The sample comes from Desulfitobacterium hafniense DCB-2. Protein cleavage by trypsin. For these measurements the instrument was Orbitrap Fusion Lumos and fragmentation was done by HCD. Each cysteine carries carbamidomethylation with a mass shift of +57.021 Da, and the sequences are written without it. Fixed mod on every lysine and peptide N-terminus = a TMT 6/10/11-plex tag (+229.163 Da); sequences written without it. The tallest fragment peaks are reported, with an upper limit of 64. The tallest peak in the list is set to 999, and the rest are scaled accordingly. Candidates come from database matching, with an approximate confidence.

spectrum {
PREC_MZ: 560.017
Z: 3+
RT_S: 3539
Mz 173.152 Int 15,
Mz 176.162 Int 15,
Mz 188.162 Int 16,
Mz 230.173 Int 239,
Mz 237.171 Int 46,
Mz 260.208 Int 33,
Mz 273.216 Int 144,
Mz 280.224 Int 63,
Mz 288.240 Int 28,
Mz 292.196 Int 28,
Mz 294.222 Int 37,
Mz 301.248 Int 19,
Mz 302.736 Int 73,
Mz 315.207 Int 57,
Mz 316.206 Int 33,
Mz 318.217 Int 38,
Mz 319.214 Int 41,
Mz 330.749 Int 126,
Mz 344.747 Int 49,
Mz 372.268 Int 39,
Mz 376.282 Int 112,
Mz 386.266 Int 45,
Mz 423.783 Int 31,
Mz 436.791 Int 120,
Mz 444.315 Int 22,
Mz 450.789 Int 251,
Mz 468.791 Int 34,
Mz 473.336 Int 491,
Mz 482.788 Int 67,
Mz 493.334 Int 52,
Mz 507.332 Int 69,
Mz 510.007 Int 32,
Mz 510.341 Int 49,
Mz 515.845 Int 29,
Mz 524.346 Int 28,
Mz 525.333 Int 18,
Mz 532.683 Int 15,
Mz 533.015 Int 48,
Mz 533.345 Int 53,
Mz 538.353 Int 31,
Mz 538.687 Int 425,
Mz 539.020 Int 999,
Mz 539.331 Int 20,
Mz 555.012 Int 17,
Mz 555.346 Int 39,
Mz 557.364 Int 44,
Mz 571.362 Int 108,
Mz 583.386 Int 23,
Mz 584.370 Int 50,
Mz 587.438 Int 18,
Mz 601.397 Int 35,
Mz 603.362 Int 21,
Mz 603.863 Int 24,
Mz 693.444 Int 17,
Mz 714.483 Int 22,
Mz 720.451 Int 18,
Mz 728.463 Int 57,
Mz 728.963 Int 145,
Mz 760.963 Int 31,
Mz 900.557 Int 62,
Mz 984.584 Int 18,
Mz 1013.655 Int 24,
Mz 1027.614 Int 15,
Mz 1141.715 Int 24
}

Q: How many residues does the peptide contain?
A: It contains 8 residues.

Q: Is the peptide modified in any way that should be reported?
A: Yes. Reportable: oxidation on M3.

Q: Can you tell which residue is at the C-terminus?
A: The residue is lysine (K).

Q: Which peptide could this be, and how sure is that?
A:
1. KTM[Oxidation]EIQPK [99%]

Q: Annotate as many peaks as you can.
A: 230.173 is cleaved tag, 237.171 is y2++, 294.222 is b1++, 344.747 is b2++, 376.282 is y1, 473.336 is y2, 482.788 is b4++, 538.687 is prec-CH4SO+++, 539.331 is b5++, 583.386 is y3-H2O, 584.370 is y3-NH3, 587.438 is b1, 601.397 is y3, 603.362 is b6++, 603.863 is b6++ iso1, 714.483 is y4, 1013.655 is b5-CH4SO, 1027.614 is y7-CH4SO, 1141.715 is b6-CH4SO

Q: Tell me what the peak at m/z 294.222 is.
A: The ion observed at m/z 294.222 is b1++. It represents the first residue (K), charge 2+.